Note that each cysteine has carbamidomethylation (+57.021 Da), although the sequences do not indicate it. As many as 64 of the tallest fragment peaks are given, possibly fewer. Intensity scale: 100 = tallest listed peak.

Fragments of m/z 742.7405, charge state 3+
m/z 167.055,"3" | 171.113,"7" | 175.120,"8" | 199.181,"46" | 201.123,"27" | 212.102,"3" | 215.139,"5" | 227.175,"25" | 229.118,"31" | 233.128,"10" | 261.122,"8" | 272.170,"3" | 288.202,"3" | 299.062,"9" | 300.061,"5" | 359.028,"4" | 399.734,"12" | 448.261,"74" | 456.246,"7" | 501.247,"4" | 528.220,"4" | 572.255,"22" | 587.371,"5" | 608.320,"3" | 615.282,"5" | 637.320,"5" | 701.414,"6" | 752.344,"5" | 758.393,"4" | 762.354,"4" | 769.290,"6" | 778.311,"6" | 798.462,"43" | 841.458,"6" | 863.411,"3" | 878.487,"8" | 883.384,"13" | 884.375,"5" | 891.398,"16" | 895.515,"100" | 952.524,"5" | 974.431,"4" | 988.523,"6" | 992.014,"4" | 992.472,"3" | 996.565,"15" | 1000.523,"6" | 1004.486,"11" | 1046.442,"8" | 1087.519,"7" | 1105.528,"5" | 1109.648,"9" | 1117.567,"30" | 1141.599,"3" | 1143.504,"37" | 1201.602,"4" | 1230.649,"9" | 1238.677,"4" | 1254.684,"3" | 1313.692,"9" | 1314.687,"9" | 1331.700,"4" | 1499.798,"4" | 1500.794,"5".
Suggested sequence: LIISYHNFELTPPNWIIR
Reliability: 99%
PTMs: none
Chemical formula: C107H160N26O26
Calculated mass: 2225.1997 Da
Precursor mass error: -0.0 ppm
Share of listed intensity explained: 65%
Bonds covered: 12 of 17
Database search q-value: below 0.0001
Residues the ladder does not order: I3-H6, W15-I16
Labelled peaks: [(895.515, "y7"), (448.261, "y7++"), (199.181, "a2"), (798.462, "y6"), (1117.567, "b9"), (201.123, "IS internal"), (227.175, "b2"), (996.565, "y8"), (399.734, "y6++"), (1230.649, "b10"), (1109.648, "y9"), (1314.687, "b11-NH3"), (1313.692, "b11-H2O"), (175.120, "y1"), (878.487, "y7-NH3"), (1000.523, "y16++"), (701.414, "y5"), (988.523, "b8"), (841.458, "b7"), (1500.794, "y12 iso1"), (587.371, "y4"), (215.139, "LT internal"), (1331.700, "b11"), (992.014, "y16-NH3++"), (1238.677, "y10"), (1499.798, "y12"), (528.220, "HNFE internal"), (501.247, "ISYH internal"), (608.320, "PPNWI internal"), (212.102, "PN internal"), (288.202, "y2")]

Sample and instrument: The sample material stems from Aquifex aeolicus. Sample conditions: strain: VF5; material: cells; medium: SME mineral medium with thiosulfate under H2/CO2; time: late exponential phase; extract: total protein extract (5% SDS), S-Trap digestion. Cleaved with trypsin. MS2 spectra: HCD, acquired on Q Exactive.